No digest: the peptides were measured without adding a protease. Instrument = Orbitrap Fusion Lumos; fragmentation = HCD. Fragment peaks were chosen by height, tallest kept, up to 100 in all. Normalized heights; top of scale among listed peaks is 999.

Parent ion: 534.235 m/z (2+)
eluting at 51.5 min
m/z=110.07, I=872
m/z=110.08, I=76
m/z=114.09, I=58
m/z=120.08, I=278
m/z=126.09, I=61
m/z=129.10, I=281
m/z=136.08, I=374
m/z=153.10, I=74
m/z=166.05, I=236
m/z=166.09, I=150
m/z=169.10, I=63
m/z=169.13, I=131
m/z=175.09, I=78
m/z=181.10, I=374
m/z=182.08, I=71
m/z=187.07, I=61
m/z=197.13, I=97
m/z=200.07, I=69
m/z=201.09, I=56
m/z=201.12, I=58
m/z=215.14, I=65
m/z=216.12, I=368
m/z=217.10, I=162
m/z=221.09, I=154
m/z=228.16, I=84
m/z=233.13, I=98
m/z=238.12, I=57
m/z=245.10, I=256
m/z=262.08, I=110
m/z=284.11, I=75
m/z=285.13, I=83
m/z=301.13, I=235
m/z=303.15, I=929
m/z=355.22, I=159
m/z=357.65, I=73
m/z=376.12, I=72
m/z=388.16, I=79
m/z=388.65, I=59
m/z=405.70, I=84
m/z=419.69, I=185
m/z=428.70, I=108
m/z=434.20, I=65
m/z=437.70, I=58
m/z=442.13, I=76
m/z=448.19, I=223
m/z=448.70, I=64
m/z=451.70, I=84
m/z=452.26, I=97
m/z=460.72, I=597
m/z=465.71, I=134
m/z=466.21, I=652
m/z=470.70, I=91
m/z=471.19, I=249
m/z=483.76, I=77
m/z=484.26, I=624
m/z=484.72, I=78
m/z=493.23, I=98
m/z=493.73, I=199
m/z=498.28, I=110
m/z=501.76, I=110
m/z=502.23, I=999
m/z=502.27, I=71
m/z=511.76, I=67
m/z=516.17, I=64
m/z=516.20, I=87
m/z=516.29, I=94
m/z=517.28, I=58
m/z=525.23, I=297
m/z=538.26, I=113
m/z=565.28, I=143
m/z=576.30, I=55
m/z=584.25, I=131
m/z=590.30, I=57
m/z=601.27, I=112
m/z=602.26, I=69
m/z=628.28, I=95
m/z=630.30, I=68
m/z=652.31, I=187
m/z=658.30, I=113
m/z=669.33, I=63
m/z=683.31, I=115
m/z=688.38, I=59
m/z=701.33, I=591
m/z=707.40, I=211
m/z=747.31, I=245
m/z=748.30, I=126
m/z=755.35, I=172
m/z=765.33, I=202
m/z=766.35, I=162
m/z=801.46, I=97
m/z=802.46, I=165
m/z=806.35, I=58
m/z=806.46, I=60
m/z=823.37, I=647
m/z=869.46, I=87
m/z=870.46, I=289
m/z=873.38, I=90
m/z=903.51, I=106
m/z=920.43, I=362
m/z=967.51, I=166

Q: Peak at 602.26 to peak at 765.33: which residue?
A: Taking the difference yields 163.07, in agreement with tyrosine (Y), residue mass 163.06.

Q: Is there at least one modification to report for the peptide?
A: Yes, it is modified: oxidation on M1.

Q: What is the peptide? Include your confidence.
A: M[Oxidation]PGNSVYHF
Certainty: 0.99
Runners-up: none

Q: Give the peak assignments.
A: imm H at 110.07 | imm F at 120.08 | imm Y at 136.08 | y1 at 166.09 | b2-64 at 181.10 | a2 at 217.10 | b3-64 at 238.12 | b2 at 245.10 | b3-18 at 284.11 | y2-18 at 285.13 | y2 at 303.15 | b8(2+) at 451.70 | y8(2+) at 460.72 | y3 at 466.21 | precursor-64(2+) at 502.23 | precursor-18(2+) at 525.23 | b6-64 at 538.26 | y4 at 565.28 | b6-18 at 584.25 | b6 at 602.26 | y5 at 652.31 | b7-64 at 701.33 | b7-18 at 747.31 | b7-17 at 748.30 | b7 at 765.33 | y6 at 766.35 | y7-17 at 806.35 | y7 at 823.37 | y8 at 920.43

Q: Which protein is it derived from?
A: Histone-lysine N-methyltransferase SETD7 (SETD7, Q8WTS6), residues 185 to 193.

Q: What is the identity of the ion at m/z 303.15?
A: For m/z 303.15, the assignment is y2: the last 2 residues (HF), charge 1+.

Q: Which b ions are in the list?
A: b2, b6, b7 and b8.

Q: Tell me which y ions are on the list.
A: y1, y2, y3, y4, y5, y6, y7 and y8.